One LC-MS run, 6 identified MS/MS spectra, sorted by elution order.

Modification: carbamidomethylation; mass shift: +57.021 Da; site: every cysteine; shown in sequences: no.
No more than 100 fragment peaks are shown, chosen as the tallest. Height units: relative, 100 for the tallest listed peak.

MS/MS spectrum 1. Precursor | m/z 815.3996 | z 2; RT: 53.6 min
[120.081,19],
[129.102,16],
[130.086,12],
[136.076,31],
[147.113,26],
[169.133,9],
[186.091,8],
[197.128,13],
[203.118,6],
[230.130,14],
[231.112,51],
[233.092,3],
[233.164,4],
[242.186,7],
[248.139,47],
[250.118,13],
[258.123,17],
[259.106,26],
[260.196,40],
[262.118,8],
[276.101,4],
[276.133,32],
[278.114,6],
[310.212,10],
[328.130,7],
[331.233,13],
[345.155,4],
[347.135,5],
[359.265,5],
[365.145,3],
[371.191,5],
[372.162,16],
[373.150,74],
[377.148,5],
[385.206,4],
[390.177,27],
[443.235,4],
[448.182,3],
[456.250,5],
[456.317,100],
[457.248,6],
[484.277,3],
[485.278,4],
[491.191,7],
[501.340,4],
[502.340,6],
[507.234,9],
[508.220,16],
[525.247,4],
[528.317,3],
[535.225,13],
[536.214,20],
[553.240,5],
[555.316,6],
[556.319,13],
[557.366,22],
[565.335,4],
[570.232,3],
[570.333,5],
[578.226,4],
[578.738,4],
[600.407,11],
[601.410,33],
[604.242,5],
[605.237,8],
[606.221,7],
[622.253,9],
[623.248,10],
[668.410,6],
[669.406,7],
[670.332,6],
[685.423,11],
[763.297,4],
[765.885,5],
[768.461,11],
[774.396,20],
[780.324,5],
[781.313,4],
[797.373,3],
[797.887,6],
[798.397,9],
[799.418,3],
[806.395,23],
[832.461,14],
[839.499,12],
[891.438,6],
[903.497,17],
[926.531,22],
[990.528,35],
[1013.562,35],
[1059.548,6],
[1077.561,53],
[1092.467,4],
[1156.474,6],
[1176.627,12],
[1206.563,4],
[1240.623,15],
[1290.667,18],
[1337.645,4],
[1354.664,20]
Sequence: QFNYSSAM[Oxidation]QTPVLK (firm)
Modified residues: oxidation on M8
Identified fragments: 120.081 imm F, 129.102 y1-H2O, 130.086 y1-NH3, 136.076 imm Y, 147.113 y1, 169.133 int(PV-CO), 197.128 int(PV), 242.186 y2-H2O, 248.139 a2, 250.118 int(NY-CO), 258.123 b2-H2O, 259.106 b2-NH3, 260.196 y2, 262.118 int(FN), 276.101 int(M[Oxidation]Q), 276.133 b2, 278.114 int(NY), 310.212 int(PVL), 347.135 int(NYS-H2O), 359.265 y3, 365.145 int(NYS), 373.150 b3-NH3, 377.148 int(M[Oxidation]QT), 390.177 b3, 456.317 y4, 525.247 a4, 535.225 b4-H2O, 536.214 b4-NH3, 553.240 b4, 557.366 y5, 623.248 b5-NH3, 685.423 y6, 768.461 y7-CH4SO, 780.324 b7-H2O, 781.313 b7-NH3, 806.395 precursor-H2O++, 832.461 y7, 839.499 y8-CH4SO, 903.497 y8, 926.531 y9-CH4SO, 990.528 y9, 1013.562 y10-CH4SO, 1059.548 y10-H2O, 1077.561 y10, 1156.474 b10-H2O, 1176.627 y11-CH4SO, 1240.623 y11, 1290.667 y12-CH4SO, 1337.645 y12-NH3, 1354.664 y12

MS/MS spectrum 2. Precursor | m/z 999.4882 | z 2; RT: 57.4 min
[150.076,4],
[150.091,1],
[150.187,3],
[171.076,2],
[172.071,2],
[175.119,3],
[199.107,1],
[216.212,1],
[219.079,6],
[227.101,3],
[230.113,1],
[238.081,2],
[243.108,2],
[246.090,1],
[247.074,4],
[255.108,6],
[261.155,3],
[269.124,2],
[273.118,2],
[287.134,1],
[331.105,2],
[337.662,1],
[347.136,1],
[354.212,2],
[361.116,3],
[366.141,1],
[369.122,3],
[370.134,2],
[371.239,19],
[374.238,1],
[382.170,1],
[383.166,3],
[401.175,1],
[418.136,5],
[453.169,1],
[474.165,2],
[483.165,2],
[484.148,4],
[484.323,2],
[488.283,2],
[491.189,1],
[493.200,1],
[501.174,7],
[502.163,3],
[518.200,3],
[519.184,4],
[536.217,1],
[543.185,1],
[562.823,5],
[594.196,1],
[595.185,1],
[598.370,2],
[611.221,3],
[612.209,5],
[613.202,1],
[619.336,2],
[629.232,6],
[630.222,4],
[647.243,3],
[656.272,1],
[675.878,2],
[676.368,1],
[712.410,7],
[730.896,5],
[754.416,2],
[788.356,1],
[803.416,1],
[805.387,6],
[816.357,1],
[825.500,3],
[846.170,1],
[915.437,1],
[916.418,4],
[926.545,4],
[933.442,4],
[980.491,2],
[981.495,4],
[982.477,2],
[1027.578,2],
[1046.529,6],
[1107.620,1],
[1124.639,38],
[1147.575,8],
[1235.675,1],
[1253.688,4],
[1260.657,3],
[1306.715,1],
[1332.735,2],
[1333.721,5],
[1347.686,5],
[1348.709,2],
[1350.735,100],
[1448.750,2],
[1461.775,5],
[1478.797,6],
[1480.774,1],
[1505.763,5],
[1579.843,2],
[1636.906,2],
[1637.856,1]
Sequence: YSNQGTSLTIQGEMNINK (good)
Modified residues: none
Identified fragments: 261.155 y2, 347.136 b3-H2O, 374.238 y3, 488.283 y4, 493.200 b4, 788.356 y7-NH3, 805.387 y7, 915.437 y8-H2O, 916.418 y8-NH3, 933.442 y8, 1046.529 y9, 1147.575 y10, 1260.657 y11, 1347.686 y12, 1448.750 y13, 1505.763 y14
Probable co-eluting peptide: DMNGTQPEPTTLNNIPVR, 2+, precursor 998.99. Ions: 175.119 y1, 247.074 b2, 361.116 b3, 371.239 y3, 418.136 b4, 484.323 y4, 519.184 b5, 647.243 b6, 712.410 y6, 926.545 y8, 1124.639 y10, 1253.688 y11, 1350.735 y12, 1478.797 y13, 1579.843 y14

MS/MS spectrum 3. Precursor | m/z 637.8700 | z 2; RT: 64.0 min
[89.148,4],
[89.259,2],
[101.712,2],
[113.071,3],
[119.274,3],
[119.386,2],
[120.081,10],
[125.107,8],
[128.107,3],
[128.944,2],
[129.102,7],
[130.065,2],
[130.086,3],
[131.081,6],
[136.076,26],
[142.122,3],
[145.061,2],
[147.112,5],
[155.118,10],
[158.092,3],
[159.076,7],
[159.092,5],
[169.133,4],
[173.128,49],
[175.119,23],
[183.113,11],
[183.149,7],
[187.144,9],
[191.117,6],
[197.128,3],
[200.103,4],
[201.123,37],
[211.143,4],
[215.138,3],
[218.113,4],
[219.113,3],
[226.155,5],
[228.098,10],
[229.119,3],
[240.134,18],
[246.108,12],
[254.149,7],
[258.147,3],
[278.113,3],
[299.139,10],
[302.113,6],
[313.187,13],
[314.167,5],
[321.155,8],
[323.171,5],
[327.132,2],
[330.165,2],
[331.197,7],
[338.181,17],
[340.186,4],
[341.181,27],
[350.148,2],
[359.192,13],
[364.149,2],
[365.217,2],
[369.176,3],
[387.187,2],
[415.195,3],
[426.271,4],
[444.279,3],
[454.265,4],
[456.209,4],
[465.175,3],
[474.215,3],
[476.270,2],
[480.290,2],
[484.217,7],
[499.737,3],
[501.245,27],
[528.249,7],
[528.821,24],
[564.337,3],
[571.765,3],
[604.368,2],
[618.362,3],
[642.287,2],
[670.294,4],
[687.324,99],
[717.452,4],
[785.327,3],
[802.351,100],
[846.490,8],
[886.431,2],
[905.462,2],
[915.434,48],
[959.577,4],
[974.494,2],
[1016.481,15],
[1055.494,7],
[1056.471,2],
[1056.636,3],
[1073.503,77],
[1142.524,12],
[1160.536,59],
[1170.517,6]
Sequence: FAPLELKDLTK (good)
Modified residues: none
Identified fragments: 120.081 imm F, 129.102 y1-H2O, 130.086 y1-NH3, 147.112 y1, 191.117 a2, 219.113 b2, 476.270 y4, 480.290 y8++, 528.821 y9++, 564.337 y10++, 604.368 y5, 717.452 y6, 846.490 y7, 959.577 y8, 1056.636 y9
Probable co-eluting peptide: LSGTIDWYYR, 2+, precursor 637.31. Ions: 175.119 y1, 201.123 b2, 258.147 b3, 338.181 y2, 359.192 b4, 501.245 y3, 687.324 y4, 802.351 y5, 915.434 y6, 1016.481 y7, 1073.503 y8, 1160.536 y9

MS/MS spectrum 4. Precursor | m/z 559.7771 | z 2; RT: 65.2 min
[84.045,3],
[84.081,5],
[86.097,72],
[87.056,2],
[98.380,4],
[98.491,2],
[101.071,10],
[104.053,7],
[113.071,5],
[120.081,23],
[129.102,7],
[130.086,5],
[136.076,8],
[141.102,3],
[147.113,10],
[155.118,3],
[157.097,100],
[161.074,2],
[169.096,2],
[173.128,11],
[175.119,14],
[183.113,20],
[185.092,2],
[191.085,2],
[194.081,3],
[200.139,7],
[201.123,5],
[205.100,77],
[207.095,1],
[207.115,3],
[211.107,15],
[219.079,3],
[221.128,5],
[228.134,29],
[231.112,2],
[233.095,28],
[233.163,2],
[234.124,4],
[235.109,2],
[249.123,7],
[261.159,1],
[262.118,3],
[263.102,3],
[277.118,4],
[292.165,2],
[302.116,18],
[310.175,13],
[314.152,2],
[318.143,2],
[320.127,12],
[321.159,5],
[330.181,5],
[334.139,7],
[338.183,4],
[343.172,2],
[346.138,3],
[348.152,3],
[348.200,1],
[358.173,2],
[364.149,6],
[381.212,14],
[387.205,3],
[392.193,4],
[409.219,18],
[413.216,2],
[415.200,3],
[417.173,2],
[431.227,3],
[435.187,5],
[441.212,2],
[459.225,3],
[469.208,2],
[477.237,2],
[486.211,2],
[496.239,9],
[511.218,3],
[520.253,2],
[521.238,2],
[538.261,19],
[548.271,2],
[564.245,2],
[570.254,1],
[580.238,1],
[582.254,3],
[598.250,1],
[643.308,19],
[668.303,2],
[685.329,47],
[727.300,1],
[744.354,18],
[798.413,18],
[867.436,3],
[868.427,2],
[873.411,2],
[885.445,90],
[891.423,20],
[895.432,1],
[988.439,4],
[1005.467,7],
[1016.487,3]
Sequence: LNFTFDAYK (firm)
Modified residues: none
Identified fragments: 84.081 imm K-NH3, 86.097 imm L/I, 87.056 imm N, 120.081 imm F, 129.102 y1-H2O, 130.086 y1-NH3, 136.076 imm Y, 147.113 y1, 200.139 a2, 211.107 b2-NH3, 228.134 b2, 292.165 y2-H2O, 310.175 y2, 334.139 int(FDA), 346.138 int(TFD-H2O), 358.173 b3-NH3, 364.149 int(TFD), 381.212 y3, 435.187 int(TFDA), 459.225 b4-NH3, 496.239 y4, 511.218 int(FTFD), 643.308 y5, 744.354 y6, 873.411 y7-H2O, 891.423 y7, 988.439 y8-NH3, 1005.467 y8
Probable co-eluting peptide: TMSLFEAYR, 2+, precursor 559.27. Ions: 175.119 y1, 233.095 b2, 320.127 b3, 338.183 y2, 409.219 y3, 538.261 y4, 685.329 y5, 798.413 y6, 885.445 y7, 1016.487 y8

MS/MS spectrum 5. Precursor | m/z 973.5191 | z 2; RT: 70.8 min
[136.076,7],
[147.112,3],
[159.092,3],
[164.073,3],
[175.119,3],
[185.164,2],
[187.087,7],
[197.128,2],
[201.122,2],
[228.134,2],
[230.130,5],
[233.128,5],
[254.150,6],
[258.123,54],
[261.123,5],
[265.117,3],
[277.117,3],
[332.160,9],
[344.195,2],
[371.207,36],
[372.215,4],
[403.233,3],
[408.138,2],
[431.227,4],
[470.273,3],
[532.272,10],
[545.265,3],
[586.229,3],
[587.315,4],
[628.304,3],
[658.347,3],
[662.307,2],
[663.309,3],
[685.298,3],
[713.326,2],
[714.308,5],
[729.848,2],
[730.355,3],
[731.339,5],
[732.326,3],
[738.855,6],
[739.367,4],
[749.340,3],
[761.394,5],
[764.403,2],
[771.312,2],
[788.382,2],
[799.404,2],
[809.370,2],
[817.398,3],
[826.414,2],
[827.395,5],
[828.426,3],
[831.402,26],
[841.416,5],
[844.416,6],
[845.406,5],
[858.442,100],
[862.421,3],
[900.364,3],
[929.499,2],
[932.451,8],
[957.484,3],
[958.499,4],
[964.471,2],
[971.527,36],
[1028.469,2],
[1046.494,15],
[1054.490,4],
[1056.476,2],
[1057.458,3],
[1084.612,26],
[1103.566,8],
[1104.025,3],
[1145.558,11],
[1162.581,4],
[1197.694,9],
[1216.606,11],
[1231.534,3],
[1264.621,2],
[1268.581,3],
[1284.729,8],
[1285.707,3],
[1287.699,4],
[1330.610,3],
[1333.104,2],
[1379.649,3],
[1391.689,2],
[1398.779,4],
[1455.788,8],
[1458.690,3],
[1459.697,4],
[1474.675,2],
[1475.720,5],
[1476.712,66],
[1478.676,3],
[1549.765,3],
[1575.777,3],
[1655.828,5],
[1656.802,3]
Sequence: LTFEGNSLIIPGSSNQIR (firm)
Modified residues: none
Identified fragments: 175.119 y1, 197.128 b2-H2O, 344.195 b3-H2O, 662.307 b6, 731.339 b7-H2O, 732.326 b7-NH3, 749.340 b7, 761.394 y7, 841.416 y8-NH3, 844.416 b8-H2O, 845.406 b8-NH3, 858.442 y8, 862.421 b8, 958.499 b9-NH3, 971.527 y9, 1084.612 y10, 1197.694 y11, 1284.729 y12, 1398.779 y13, 1455.788 y14
Probable co-eluting peptide: AWLVPYAVNTPACQEVK, 2+, precursor 973.49. Ions: 147.112 y1, 258.123 b2, 371.207 b3, 470.273 b4, 663.309 y5, 831.402 y7, 932.451 y8, 1046.494 y9, 1145.558 y10, 1476.712 y13, 1575.777 y14

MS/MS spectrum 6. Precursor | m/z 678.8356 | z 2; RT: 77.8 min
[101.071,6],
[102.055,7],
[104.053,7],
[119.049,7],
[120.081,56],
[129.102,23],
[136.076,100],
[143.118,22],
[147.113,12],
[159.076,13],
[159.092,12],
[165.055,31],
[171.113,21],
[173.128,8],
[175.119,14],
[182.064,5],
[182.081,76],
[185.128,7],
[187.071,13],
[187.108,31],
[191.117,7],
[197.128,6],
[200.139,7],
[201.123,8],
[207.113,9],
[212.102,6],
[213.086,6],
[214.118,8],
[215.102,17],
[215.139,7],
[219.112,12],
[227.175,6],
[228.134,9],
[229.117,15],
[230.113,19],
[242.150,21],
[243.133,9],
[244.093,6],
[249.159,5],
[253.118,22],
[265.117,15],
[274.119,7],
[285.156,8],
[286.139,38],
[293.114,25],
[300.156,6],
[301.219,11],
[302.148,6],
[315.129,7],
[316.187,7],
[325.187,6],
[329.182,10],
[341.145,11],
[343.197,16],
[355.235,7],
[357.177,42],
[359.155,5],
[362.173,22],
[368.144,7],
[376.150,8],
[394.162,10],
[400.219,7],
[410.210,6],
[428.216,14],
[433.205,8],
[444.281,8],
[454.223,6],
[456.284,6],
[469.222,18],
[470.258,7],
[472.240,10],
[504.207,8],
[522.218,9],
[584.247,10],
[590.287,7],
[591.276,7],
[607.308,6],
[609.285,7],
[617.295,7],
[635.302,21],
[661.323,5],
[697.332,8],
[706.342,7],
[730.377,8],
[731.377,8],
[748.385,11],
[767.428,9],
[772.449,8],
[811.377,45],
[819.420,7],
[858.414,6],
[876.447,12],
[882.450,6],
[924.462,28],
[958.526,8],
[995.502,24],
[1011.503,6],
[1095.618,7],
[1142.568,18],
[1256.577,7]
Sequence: DVFAINLDYMR (firm)
Modified residues: none
Identified fragments: 104.053 imm M, 120.081 imm F, 136.076 imm Y, 175.119 y1, 187.108 a2, 215.102 b2, 362.173 b3, 433.205 b4, 454.223 y7-NH3++, 469.222 y3, 584.247 y4, 697.332 y5, 811.377 y6, 924.462 y7, 995.502 y8, 1142.568 y9

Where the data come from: Species of origin: Segatella baroniae B14. The sample: strain: B14; material: cells; medium: M2-B. The digest was prepared with trypsin. Run on Q Exactive HF, fragmented with HCD.